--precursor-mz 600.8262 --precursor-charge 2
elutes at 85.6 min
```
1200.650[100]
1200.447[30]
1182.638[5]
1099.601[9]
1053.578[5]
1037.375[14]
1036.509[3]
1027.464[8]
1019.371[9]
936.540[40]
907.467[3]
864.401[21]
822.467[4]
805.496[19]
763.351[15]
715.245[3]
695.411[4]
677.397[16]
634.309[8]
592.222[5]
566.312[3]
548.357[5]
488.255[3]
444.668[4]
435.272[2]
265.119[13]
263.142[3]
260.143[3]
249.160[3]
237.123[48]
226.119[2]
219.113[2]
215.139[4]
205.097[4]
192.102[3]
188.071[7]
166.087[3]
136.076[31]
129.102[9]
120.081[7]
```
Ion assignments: 166.087 = y1; 435.272 = y3; 548.357 = y4; 677.397 = y5; 805.496 = y6; 936.540 = y7; 1099.601 = y8; 265.119 = b2; 237.123 = a2; 1200.650 = precursor; 260.143 = int. MK; 120.081 = imm. F; 136.076 = imm. Y
Suggested sequence: TYMKEILRF
Conf.: very strong
Formula: C56H89N13O14S; Theoretical neutral mass: 1199.6373 Da; Mass error: +0.5 ppm; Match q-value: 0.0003; Protein's organism: Homo sapiens; Precursor neutral mass: 1199.638 Da

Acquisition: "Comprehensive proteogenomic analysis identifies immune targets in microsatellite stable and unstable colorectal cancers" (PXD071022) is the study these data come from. Taxon: Homo sapiens. Keep in mind that nobody digested this sample with a protease before measuring it. Instrument = Orbitrap Ascend.